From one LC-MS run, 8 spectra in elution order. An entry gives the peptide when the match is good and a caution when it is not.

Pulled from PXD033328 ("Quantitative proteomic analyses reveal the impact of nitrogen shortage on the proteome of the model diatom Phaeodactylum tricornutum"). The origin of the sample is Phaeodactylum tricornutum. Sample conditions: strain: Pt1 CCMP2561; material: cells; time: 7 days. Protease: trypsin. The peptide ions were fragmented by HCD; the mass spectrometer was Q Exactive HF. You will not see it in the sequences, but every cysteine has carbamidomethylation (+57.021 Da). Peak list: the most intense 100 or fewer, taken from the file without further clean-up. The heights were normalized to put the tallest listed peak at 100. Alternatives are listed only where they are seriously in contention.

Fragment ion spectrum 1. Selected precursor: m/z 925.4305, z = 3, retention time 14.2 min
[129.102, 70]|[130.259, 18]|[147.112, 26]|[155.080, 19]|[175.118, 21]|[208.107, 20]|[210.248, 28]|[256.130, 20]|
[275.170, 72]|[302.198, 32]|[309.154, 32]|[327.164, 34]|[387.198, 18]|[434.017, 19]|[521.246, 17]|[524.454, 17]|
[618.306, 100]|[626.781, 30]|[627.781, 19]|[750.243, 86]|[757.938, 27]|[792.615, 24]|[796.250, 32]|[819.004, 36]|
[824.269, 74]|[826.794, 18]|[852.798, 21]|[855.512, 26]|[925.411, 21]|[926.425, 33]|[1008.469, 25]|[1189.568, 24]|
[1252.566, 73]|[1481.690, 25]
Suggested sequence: no reliable match
Neutral mass: 2773.270 Da

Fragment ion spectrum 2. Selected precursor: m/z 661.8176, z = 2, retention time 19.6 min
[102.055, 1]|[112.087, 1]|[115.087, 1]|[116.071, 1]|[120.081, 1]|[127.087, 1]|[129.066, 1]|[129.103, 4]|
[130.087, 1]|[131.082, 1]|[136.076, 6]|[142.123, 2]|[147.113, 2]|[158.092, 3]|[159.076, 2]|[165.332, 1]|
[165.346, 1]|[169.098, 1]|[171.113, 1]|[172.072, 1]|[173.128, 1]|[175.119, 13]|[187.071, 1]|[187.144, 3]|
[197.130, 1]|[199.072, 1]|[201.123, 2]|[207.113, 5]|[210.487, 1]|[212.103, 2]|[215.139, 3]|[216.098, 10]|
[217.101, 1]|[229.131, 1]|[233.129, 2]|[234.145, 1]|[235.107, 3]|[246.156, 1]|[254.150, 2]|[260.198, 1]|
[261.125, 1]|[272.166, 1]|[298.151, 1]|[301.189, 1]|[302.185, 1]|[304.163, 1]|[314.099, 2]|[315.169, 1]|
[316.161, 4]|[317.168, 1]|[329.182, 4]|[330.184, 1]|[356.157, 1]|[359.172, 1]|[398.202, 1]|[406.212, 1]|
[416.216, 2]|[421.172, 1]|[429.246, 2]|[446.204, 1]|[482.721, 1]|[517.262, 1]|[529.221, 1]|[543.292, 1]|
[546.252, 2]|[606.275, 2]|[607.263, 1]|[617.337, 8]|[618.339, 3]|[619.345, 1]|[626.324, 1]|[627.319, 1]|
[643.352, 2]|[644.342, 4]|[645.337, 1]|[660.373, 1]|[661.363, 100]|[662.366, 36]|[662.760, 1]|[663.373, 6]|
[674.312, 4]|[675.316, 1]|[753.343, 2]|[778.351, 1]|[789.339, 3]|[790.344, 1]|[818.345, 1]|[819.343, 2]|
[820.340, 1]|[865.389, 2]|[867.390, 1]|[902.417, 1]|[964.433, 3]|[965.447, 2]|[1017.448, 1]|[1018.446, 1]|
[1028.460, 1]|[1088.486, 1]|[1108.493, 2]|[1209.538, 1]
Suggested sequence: unassigned
Neutral mass: 1321.621 Da

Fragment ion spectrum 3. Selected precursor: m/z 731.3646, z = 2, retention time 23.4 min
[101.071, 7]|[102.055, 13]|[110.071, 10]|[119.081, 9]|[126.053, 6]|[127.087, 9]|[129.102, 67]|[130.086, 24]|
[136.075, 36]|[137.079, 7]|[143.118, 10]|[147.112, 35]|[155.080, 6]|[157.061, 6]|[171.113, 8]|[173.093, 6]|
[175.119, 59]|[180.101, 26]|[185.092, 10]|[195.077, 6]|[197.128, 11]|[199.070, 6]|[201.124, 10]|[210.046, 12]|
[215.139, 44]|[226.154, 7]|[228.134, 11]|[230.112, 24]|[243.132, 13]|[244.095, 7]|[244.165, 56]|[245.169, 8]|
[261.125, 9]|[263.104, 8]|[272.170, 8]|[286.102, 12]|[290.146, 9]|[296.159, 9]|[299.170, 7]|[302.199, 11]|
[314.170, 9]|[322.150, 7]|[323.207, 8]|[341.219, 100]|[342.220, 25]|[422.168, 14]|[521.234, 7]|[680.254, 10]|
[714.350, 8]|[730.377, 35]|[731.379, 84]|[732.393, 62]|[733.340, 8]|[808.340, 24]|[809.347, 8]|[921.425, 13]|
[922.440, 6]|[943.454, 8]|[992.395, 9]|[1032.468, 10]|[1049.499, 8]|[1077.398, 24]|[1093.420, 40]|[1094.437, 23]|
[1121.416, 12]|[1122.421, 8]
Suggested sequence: ELAVQIKEECDK (0.98)
Bond coverage: 8 of 11
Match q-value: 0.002
From protein: RNA helicase (PHATRDRAFT_17862, B7FQS8)
Location: 214-225
Neutral mass: 1460.715 Da
Order not shown by the fragments: E1-L2, C10-D11
Assignments: 147.112 [y1], 422.168 [y3], 680.254 [y5], 808.340 [y6], 921.425 [y7], 1049.499 [y8], 243.132 [b2], 314.170 [b3], 129.102 [y1-H2O], 130.086 [y1-NH3], 1032.468 [y8-NH3], 296.159 [b3-H2O], 102.055 [a1], 215.139 [a2], 299.170 [internal AVQ], 341.219 [internal VQI], 101.071 [imm(Q)], 342.220 [internal VQI iso1], 809.347 [y6 iso1]

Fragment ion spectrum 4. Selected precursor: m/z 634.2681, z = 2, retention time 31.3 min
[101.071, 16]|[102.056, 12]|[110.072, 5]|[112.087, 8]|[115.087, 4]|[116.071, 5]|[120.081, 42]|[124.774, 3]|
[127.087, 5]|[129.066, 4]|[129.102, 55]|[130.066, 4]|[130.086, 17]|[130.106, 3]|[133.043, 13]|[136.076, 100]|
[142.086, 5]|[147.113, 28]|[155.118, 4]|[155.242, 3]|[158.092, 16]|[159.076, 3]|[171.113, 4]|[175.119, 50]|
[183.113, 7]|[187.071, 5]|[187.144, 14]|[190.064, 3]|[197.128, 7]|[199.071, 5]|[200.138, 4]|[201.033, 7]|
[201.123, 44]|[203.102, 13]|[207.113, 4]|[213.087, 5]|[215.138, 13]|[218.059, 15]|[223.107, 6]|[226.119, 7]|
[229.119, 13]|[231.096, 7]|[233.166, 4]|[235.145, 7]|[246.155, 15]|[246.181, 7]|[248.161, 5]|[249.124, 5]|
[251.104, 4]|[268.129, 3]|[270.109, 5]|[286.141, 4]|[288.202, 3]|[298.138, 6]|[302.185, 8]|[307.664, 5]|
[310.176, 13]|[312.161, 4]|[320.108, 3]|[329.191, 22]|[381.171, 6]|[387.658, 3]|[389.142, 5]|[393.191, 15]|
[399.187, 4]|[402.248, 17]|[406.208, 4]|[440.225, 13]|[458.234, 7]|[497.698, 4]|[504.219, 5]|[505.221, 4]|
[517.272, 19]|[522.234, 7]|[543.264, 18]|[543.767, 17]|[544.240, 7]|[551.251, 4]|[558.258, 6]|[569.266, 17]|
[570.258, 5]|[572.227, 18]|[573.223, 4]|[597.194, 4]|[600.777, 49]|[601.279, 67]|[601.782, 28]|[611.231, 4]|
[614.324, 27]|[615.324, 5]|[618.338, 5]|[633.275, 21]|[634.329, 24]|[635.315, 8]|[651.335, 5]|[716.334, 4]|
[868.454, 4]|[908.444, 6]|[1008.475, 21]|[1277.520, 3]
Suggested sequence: unknown
Neutral mass: 1266.522 Da

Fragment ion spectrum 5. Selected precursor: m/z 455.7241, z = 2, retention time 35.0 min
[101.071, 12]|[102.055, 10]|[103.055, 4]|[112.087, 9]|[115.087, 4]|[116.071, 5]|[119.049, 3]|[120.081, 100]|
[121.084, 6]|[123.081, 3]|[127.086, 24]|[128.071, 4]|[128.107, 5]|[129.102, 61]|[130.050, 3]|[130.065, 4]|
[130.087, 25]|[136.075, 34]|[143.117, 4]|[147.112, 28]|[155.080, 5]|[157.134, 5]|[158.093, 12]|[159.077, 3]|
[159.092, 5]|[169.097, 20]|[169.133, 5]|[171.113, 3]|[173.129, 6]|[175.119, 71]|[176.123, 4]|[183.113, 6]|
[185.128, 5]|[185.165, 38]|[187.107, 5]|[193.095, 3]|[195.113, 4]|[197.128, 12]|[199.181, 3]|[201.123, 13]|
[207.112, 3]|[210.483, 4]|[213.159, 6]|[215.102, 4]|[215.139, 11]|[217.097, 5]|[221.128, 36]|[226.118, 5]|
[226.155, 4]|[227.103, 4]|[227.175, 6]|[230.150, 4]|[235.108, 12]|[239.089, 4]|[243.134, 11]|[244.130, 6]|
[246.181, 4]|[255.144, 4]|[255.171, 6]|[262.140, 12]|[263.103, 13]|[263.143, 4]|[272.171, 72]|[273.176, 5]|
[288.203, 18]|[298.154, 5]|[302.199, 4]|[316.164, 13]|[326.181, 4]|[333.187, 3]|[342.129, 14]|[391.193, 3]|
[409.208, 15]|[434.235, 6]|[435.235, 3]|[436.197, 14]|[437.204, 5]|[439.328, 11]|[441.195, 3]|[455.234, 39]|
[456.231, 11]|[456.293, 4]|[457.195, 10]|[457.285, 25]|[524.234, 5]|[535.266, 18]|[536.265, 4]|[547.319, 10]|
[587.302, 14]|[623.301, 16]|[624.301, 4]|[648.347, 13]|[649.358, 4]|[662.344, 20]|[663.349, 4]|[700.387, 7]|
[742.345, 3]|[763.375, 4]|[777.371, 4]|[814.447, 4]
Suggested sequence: FDIVTCR (0.80)
Neutral mass: 909.434 Da
Assignments: 175.119 [y1], 436.197 [y3], 535.266 [y4], 648.347 [y5], 763.375 [y6], 263.103 [b2], 158.093 [y1-NH3], 316.164 [y5-NH3++], 235.108 [a2], 112.087 [imm(R-NH3)], 120.081 [imm(F)], 121.084 [imm(F) iso1], 176.123 [y1 iso1], 437.204 [y3 iso1], 536.265 [y4 iso1]

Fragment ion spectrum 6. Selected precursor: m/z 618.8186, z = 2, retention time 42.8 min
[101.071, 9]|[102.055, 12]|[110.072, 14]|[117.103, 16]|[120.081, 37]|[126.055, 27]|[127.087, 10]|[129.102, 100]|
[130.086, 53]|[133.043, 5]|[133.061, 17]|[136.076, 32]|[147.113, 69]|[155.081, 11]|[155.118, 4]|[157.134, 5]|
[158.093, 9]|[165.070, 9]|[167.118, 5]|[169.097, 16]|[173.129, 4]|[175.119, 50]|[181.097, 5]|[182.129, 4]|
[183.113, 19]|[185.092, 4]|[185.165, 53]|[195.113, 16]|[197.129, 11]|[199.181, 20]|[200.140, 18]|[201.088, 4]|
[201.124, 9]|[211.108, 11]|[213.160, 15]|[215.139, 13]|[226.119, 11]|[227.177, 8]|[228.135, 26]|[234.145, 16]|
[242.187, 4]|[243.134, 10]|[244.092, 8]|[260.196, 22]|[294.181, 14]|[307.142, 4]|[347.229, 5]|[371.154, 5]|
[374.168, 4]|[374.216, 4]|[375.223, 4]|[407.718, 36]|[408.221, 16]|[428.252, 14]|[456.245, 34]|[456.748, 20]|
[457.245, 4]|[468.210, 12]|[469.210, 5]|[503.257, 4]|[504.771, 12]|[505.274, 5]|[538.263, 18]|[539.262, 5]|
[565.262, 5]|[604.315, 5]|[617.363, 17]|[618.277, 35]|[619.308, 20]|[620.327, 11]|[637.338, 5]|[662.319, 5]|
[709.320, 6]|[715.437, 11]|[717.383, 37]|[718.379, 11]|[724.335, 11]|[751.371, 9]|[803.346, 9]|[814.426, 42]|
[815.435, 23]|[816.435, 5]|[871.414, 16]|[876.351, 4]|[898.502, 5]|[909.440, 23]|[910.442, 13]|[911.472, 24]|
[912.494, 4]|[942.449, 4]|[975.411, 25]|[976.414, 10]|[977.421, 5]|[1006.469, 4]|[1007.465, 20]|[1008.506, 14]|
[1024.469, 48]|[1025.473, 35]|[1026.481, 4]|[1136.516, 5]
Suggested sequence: LVDGTNVFSER (0.90)
Bond coverage: 6 of 10
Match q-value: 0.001
From protein: NAD(P)-binding domain-containing protein (PHATR_46720, B5Y3K5)
Location: 187-197
Neutral mass: 1235.623 Da
Order not shown by the fragments: L1-V2, G4-T5, F8-E10
Assignments: 175.119 [y1], 538.263 [y4], 637.338 [y5], 751.371 [y6], 909.440 [y8], 1024.469 [y9], 213.160 [b2], 158.093 [y1-NH3], 374.168 [y3-NH3], 1006.469 [y9-H2O], 185.165 [a2], 102.055 [imm(E)], 120.081 [imm(F)], 539.262 [y4 iso1], 910.442 [y8 iso1], 1025.473 [y9 iso1], 1026.481 [y9 iso2]

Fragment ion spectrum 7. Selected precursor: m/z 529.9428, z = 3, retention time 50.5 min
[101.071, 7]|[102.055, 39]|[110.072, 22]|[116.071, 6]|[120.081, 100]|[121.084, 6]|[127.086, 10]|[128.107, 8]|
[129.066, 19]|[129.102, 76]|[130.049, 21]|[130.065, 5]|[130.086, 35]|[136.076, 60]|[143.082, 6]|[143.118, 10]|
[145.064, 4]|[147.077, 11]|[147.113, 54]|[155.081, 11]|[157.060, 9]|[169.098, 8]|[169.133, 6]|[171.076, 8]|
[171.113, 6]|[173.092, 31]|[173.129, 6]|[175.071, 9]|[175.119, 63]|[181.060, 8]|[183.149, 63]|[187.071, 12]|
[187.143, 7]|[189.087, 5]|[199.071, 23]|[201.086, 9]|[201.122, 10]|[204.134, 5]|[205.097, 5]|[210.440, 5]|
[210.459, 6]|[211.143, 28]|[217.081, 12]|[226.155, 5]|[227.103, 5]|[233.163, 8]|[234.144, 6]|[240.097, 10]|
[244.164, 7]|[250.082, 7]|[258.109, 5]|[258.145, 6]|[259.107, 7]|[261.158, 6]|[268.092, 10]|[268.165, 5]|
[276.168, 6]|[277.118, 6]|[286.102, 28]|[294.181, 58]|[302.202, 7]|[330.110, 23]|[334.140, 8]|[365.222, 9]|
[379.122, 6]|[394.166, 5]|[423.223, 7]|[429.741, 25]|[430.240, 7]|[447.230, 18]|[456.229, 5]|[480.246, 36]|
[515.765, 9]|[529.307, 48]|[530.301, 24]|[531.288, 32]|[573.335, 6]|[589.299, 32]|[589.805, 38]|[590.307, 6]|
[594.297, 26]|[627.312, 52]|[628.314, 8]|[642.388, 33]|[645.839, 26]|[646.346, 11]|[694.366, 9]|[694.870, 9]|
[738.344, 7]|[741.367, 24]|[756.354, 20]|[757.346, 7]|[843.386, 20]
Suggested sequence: AEPLFGDEGEIVRR (0.95)
Bond coverage: 7 of 13
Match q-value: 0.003
From protein: Cyclic nucleotide-binding domain-containing protein (PTTT1_LOCUS32015, A0A8J9SQF1)
Location: 457-470
Neutral mass: 1586.807 Da
Order not shown by the fragments: A1-E2, G6-D7, G9-R13
Assignments: 175.119 [y1], 365.222 [y6++], 429.741 [y7++], 515.765 [y9++], 589.299 [y10++], 645.839 [y11++], 694.366 [y12++], 201.086 [b2], 173.092 [a2], 102.055 [imm(E)], 120.081 [imm(F)], 121.084 [imm(F) iso1], 430.240 [y7++ iso1], 589.805 [y10++ iso1], 590.307 [y10++ iso2], 646.346 [y11++ iso1], 694.870 [y12++ iso1]

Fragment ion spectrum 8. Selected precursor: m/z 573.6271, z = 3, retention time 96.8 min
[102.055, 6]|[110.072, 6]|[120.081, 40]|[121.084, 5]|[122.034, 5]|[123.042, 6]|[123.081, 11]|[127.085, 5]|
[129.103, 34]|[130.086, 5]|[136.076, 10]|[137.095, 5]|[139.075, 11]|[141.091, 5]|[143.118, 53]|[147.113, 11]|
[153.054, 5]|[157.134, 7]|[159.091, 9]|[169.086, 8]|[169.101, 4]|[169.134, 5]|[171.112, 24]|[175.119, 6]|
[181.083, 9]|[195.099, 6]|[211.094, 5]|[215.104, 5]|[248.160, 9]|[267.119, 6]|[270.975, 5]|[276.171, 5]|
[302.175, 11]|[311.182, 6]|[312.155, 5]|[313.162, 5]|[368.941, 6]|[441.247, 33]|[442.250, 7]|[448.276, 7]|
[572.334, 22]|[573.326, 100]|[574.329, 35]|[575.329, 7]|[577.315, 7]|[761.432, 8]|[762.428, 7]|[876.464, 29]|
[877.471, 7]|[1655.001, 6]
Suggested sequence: unidentified
Neutral mass: 1717.859 Da